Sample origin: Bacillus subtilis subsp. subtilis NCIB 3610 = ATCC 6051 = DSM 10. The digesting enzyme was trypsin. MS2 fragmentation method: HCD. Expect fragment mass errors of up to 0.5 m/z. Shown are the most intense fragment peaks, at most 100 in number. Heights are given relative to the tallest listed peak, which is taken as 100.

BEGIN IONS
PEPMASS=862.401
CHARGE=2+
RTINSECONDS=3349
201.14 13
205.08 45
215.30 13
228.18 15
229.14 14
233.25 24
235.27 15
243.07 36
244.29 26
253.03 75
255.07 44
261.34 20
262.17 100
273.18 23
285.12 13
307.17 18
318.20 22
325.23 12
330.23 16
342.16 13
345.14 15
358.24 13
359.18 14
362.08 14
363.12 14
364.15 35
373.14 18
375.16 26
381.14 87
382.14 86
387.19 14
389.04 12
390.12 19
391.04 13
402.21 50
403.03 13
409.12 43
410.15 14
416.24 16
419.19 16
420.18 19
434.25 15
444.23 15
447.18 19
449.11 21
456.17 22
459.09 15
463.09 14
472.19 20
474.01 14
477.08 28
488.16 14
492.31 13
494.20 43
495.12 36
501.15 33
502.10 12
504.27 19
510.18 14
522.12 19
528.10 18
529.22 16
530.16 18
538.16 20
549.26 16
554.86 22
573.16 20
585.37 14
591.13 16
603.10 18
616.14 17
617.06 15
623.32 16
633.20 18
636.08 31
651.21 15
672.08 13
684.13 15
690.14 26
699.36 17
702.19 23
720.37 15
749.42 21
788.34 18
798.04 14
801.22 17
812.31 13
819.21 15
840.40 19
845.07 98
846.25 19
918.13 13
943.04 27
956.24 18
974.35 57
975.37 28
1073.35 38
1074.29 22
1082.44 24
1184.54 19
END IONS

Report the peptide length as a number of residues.
16 residues long.

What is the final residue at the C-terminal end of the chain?
Histidine [H].

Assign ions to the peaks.
y2+: 255.07
y3+: 402.21
y4+: 501.15
y5+: 616.14
y7+: 788.34
y8+: 845.07
y9+: 974.35
y10+: 1073.35
b2+: 205.08
b3+: 262.17
b4+: 409.12
b5+: 522.12
b6+: 651.21
b5-H2O+: 504.27
b6-H2O+: 633.20
a4+: 381.14
a5+: 494.20
a6+: 623.32
y3+ M+1: 403.03
b4+ M+1: 410.15
y4+ M+1: 502.10
y8+ M+1: 846.25
y10+ M+1: 1074.29

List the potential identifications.
GFGFIEVEGGDDVFVH
How sure: high, 99%
Close rivals: -

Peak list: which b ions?
b2, b3, b4, b5 and b6.

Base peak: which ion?
The ion observed at m/z 262.17 is b3+. It represents the first 3 residues (GFG), charge 1+.